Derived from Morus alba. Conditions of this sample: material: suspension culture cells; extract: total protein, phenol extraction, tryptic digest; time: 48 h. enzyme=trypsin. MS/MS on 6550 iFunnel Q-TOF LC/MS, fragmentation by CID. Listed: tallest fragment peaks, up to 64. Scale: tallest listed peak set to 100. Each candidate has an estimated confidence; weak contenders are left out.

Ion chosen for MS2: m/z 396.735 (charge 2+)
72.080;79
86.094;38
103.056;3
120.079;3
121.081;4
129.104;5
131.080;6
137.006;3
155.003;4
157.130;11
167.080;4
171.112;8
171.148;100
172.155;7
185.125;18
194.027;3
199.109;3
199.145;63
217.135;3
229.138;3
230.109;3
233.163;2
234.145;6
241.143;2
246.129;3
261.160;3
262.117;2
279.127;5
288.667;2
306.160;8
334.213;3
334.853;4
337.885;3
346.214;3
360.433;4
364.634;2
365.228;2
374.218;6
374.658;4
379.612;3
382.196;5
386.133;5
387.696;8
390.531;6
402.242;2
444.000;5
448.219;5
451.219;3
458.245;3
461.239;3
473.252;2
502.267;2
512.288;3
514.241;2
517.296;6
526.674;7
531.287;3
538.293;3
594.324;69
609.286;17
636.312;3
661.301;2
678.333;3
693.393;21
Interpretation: VVFNVSK
How sure: 80%
Measured neutral mass: 791.455 Da
Fragment matches:
m/z 72.080: immonium V
m/z 120.079: immonium F
m/z 171.148: a2
m/z 199.145: b2
m/z 234.145: y2
m/z 262.117: internal-FN
m/z 346.214: b3
m/z 448.219: internal-FNVS
m/z 594.324: y5
m/z 693.393: y6